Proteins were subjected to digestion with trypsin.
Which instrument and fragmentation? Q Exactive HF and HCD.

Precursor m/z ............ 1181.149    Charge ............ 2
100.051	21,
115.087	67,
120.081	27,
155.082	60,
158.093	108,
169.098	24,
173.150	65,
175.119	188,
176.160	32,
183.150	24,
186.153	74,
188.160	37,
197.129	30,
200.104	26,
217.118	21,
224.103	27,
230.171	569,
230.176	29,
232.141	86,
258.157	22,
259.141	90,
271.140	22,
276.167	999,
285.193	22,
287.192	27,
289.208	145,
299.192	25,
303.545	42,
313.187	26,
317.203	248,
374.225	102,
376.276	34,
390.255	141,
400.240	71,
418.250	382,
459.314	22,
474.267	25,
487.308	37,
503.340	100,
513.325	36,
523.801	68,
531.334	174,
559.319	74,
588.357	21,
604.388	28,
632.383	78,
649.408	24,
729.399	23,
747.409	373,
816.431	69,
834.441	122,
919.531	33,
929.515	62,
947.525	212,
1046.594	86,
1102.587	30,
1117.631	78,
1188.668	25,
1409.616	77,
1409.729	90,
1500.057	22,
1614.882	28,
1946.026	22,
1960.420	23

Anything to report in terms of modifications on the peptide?
Yes: a TMT 6/10/11-plex tag on the N-terminus.

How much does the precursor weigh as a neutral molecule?
2360.283 Da = 2 × (m/z − 1.00728).

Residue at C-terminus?
The residue is arginine (R).

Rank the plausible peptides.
{"(+229.16)-STLTDSLVAAAGIIAASAAGDTR": "confident"}

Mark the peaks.
158.093,y1-NH3+
175.119,y1+
200.104,internal-AAG
230.171,intact tag
258.157,y2-H2O+
259.141,y2-NH3+
271.140,internal-AAAG
276.167,y2+
289.208,a1+
313.187,internal-VAAA
317.203,b1+
390.255,a2+
400.240,b2-H2O+
418.250,b2+
503.340,a3+
513.325,b3-H2O+
531.334,b3+
604.388,a4+
632.383,b4+
729.399,b5-H2O+
747.409,b5+
816.431,b6-H2O+
834.441,b6+
919.531,a7+
929.515,b7-H2O+
947.525,b7+
1046.594,b8+
1102.587,y12+
1117.631,b9+
1188.668,b10+
1614.882,y18+